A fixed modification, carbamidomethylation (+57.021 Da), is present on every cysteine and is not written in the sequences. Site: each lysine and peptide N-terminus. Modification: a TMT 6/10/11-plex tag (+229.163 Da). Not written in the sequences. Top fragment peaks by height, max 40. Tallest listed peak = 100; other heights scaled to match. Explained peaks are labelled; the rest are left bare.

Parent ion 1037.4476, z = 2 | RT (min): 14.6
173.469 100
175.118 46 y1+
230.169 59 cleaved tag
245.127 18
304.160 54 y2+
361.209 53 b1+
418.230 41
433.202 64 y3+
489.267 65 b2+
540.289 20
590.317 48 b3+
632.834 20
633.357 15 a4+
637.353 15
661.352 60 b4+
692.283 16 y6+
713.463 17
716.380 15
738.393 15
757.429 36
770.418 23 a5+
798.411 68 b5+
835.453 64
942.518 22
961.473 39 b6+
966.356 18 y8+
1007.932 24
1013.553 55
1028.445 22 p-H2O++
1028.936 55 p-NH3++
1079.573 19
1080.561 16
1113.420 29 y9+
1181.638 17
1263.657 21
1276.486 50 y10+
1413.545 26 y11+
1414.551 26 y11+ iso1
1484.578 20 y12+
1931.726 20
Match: MQTAHYFNCGSDEER (confident, 99%)
PTMs: only the fixed ones | Chemical formula: C83[13C]4H129N24[15N]O30S2 | Calculated monoisotopic mass: 2072.8883 Da | Precursor error: -3.7 ppm | Intensity explained: 61% | Backbone bonds with an ion: 11 of 14 | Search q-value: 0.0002 | Residues the ladder does not order: N8-C9, G10-D12

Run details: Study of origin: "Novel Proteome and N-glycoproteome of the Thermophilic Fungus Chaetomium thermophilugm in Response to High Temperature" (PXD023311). Sample organism: Thermochaetoides thermophila. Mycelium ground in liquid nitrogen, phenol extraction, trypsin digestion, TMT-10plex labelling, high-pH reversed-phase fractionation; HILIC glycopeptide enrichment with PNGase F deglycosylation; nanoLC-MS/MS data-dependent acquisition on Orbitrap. Sample details: strain: CGMCC 3.17990; material: mycelium; medium: CCM medium; time: 3 days growth; temperature: 30, 50 and 55 °C mixed in one TMT set; fraction: 9. Protein cleavage by trypsin. Acquisition details: instrument Q Exactive Plus, fragmentation HCD.